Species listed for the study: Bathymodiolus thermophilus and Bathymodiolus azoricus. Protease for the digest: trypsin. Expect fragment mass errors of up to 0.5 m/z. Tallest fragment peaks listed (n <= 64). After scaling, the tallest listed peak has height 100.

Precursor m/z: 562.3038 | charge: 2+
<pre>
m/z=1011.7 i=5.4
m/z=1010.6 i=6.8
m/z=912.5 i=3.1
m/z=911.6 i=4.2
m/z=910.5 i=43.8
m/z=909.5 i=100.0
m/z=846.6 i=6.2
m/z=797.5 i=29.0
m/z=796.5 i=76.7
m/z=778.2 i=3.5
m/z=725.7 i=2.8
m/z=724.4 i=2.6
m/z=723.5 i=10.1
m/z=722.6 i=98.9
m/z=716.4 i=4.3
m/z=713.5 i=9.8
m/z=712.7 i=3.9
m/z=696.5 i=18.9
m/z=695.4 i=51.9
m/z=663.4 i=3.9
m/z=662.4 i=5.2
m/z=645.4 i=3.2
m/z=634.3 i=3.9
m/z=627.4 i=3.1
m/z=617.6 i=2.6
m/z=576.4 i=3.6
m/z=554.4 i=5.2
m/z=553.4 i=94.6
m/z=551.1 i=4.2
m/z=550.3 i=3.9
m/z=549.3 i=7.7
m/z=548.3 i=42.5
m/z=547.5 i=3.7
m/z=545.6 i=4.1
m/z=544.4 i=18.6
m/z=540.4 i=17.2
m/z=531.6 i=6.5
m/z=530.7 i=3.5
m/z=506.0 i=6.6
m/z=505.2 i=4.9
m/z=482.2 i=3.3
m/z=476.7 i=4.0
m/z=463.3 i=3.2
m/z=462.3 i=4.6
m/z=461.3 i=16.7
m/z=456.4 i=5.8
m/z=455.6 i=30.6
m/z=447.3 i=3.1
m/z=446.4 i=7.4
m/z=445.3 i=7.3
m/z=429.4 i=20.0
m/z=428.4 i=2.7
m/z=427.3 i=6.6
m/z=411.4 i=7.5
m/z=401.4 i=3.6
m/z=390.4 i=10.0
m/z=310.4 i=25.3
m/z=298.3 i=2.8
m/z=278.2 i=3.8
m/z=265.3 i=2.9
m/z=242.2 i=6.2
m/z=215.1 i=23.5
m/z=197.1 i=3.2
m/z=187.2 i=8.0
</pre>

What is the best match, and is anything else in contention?
ITITFSANEK
P(correct): 99%

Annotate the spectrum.
187.2 a2
197.1 b2-H2O
215.1 b2
310.4 b3-H2O
390.4 y3
401.4 a4
411.4 b4-H2O
429.4 b4
455.6 y8 2+
461.3 y4
462.3 y4 iso1
548.3 y5
549.3 y5 iso1
553.4 p-H2O 2+
576.4 b5
645.4 b6-H2O
663.4 b6
695.4 y6
696.5 y6 iso1
716.4 b7-H2O
796.5 y7
797.5 y7 iso1
909.5 y8
910.5 y8 iso1
1010.6 y9
1011.7 y9 iso1

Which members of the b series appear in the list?
b2, b4, b5 and b6.

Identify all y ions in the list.
y3, y4, y5, y6, y7, y8 and y9.

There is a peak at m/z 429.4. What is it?
Identity of m/z 429.4: b4 - the first 4 residues (ITIT), charge 1+.

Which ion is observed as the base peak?
The signal at m/z 909.5 corresponds to y8, namely the last 8 residues (ITFSANEK), charge 1+.